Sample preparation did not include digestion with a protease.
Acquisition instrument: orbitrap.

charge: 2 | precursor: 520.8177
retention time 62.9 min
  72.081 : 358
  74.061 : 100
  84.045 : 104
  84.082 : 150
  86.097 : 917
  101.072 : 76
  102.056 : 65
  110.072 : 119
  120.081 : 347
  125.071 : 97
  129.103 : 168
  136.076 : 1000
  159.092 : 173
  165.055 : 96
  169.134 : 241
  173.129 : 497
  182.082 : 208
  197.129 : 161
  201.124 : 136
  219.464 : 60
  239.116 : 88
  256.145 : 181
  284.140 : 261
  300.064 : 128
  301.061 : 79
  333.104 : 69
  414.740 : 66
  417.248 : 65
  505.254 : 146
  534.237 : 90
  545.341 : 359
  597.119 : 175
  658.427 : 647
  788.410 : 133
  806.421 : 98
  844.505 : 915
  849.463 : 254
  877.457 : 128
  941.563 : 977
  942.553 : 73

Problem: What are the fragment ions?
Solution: 417.248 = y3 +REL, 545.341 = y4 +K, 658.427 = y5 +L, 844.505 = y6 +W, 941.563 = y7 +P, 197.129 = b2 +VP, 169.134 = a2, 256.145 = internal-PW-CO, 284.140 = internal-PW, 72.081 = V immonium, 84.045 = E-H2O immonium, 84.082 = K-NH3 immonium, 86.097 = L/I immonium, 102.056 = E immonium, 159.092 = W immonium

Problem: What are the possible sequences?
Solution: VPWLKREL
How sure: high
Other possibilities: none

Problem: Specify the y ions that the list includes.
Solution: y3, y4, y5, y6 and y7.

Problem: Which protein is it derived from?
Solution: E3 ubiquitin-protein ligase Topors (TOPORS, Q9NS56), residues 297 to 304.

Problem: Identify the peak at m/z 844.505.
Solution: m/z: 844.505 | Ion: y6 | Description: the last 6 residues (WLKREL), charge 1+

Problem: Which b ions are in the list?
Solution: b2.